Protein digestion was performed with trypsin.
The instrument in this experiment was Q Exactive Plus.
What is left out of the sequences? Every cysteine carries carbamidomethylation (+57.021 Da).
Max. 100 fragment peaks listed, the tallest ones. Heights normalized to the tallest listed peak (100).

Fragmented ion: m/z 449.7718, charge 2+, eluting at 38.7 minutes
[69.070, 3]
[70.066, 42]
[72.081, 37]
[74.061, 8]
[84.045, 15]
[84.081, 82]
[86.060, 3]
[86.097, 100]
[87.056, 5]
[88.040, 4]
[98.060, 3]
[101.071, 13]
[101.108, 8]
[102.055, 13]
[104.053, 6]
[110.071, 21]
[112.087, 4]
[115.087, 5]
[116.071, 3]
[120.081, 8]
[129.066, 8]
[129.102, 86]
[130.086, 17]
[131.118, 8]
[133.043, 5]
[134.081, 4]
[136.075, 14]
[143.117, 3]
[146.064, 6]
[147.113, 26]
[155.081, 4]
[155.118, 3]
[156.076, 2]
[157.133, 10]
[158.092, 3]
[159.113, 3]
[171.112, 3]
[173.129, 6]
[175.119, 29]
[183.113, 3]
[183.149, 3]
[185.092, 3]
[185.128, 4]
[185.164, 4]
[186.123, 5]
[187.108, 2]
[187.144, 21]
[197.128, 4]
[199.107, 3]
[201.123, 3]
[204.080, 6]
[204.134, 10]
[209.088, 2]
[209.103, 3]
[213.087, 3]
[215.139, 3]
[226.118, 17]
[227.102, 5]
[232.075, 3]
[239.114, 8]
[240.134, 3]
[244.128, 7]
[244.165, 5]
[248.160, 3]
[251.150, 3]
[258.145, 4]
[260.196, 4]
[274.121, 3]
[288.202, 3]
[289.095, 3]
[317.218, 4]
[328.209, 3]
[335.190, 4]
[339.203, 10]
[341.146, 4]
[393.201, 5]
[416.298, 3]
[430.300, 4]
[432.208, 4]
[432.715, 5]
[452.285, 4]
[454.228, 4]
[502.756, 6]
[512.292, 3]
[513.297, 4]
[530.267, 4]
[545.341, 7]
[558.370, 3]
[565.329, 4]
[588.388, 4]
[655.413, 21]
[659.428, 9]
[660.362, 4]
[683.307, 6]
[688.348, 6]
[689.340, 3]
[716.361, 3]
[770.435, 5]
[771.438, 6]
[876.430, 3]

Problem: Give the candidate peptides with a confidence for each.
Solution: KDPQLLGK
Match confidence: 99%

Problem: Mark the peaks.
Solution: 70.066 [imm(P)], 84.045 [imm(Q-NH3)], 84.081 [imm(K-NH3)], 86.097 [imm(L/I)], 88.040 [imm(D)], 101.071 [imm(Q)], 101.108 [a1], 129.102 [y1-H2O], 130.086 [y1-NH3], 147.113 [y1], 186.123 [y2-H2O], 187.108 [y2-NH3], 204.134 [y2], 226.118 [b2-H2O], 227.102 [b2-NH3], 244.128 [b2], 317.218 [y3], 328.209 [y6++], 339.203 [b6-H2O++], 341.146 [DPQ internal], 430.300 [y4], 452.285 [PQLL internal], 454.228 [DPQL internal], 655.413 [y6], 770.435 [y7]

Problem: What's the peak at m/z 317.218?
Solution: The peak at m/z 317.218 is assigned to y3, which represents the last 3 residues (LGK), charge 1+.

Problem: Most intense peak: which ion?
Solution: m/z 86.097 is identified as imm(L/I), representing the immonium ion of leucine or isoleucine.